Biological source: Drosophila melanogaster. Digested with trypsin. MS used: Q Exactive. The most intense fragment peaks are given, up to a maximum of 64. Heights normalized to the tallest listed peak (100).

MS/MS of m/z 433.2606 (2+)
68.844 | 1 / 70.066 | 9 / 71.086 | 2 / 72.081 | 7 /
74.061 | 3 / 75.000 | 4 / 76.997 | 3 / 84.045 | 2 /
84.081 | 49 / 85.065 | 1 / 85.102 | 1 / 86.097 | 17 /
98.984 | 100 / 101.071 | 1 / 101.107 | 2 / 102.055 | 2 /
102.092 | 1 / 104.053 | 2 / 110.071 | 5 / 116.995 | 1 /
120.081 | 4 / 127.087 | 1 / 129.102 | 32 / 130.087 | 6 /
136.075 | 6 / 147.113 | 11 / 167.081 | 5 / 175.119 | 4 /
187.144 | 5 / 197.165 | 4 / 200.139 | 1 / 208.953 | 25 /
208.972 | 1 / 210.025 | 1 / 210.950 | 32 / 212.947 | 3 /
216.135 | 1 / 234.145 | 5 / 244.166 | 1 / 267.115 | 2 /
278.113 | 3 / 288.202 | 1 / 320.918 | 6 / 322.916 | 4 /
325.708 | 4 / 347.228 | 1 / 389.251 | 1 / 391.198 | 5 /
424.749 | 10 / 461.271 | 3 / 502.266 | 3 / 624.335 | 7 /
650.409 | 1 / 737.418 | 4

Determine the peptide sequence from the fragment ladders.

The neutral mass calculated from the precursor m/z 433.2606 and charge 2+ is 864.507 Da.

y series from the C-terminal end, starting value H2O + H+ (19.018):
y1 147.113: +128.095 = K
y2 234.145: +87.032 = S
y3 347.228: +113.083 = L/I
y4 461.271: +114.043 = N
y5 624.335: +163.064 = Y
y6 737.418: +113.083 = L/I
Mass difference, last y ion to MH+: 128.10 = K

matched_peptide = KLYNLSK; calculated_mass = 864.507 Da. The ladders do not distinguish L from I.

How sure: confident
Labelled peaks: 147.11 -> y1 | 234.15 -> y2 | 347.23 -> y3 | 461.27 -> y4 | 624.34 -> y5 | 737.42 -> y6 | 129.10 -> y1-H2O | 130.09 -> y1-NH3 | 216.14 -> y2-H2O | 502.27 -> b4-NH3 | 101.11 -> a1 | 424.75 -> p-NH3²⁺ | 84.08 -> imm. K-NH3 | 86.10 -> imm. L/I | 136.08 -> imm. Y